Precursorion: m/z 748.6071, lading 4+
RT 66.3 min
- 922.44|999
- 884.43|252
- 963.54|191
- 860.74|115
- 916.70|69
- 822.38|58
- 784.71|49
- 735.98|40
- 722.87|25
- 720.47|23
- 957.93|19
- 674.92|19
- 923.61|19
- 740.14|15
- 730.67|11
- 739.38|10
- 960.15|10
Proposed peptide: NLNADIDTLREQLEEEQESKSDMQR
Assignment confidence: 0.90
Chemical formula: C120H199N37O50S
Calculated monoisotopic mass: 2990.3887 Da
Error: +3.5 ppm
Intensity explained: 87%
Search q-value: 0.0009
Species: Magallana gigas
Order taken from the database: N1-L2, D7-R25
Peak identities:
- 922.44|999 (y23³⁺)
- 884.43|252 (y22³⁺)
- 963.54|191 (y8-NH3)
- 860.74|115 (y21³⁺)
- 916.70|69 (n/a)
- 822.38|58 (y20³⁺)
- 784.71|49 (y19³⁺)
- 735.98|40 (n/a)
- 722.87|25 (n/a)
- 720.47|23 (n/a)
- 957.93|19 (n/a)
- 674.92|19 (n/a)
- 923.61|19 (n/a)
- 740.14|15 (n/a)
- 730.67|11 (n/a)
- 739.38|10 (n/a)
- 960.15|10 (n/a)

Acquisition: Sample source (organism): Magallana gigas. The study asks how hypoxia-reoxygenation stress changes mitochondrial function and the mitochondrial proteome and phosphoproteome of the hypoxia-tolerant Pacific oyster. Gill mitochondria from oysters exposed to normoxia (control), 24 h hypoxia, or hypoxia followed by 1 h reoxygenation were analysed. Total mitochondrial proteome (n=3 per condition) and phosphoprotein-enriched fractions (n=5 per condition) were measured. Recorded for this sample: material: gill mitochondria. The protease here was trypsin. These are CID spectra. Fragment m/z values are accurate only to about 0.5.